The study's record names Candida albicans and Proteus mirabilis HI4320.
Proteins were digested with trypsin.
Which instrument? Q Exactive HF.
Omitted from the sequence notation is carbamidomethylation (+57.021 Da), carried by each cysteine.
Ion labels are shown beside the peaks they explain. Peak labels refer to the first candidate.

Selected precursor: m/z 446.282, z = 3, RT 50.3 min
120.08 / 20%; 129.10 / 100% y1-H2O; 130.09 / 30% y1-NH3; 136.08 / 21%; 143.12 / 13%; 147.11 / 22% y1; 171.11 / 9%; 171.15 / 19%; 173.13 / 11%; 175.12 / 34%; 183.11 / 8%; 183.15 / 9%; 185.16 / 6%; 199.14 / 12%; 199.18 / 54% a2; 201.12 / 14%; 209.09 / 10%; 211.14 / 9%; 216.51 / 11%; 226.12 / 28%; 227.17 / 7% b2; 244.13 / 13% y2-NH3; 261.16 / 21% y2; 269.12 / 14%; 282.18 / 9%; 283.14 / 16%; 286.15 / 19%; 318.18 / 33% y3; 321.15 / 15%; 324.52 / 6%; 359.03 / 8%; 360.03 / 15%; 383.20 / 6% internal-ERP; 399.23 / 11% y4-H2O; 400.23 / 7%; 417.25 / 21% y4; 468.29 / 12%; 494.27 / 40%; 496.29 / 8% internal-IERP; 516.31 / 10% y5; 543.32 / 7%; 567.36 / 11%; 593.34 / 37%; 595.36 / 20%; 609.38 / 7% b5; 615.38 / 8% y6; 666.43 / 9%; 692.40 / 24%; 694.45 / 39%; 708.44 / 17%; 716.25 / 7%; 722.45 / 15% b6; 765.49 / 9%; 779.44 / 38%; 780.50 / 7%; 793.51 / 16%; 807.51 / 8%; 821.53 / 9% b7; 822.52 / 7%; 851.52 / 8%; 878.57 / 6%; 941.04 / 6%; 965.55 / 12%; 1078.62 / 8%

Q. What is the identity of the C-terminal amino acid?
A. The residue is lysine (K).

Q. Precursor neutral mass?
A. The expression (m/z − 1.00728) × 3 evaluates to 1335.824 Da.

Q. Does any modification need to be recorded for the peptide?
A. No, none to report.

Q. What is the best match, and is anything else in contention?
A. LIERPIVVVGNK, very high

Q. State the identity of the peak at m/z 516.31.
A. Peak at m/z 516.31, assigned y5: the last 5 residues (VVGNK), charge 1+.

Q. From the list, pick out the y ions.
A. y1, y2, y3, y4, y5 and y6.

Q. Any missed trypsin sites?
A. It has none.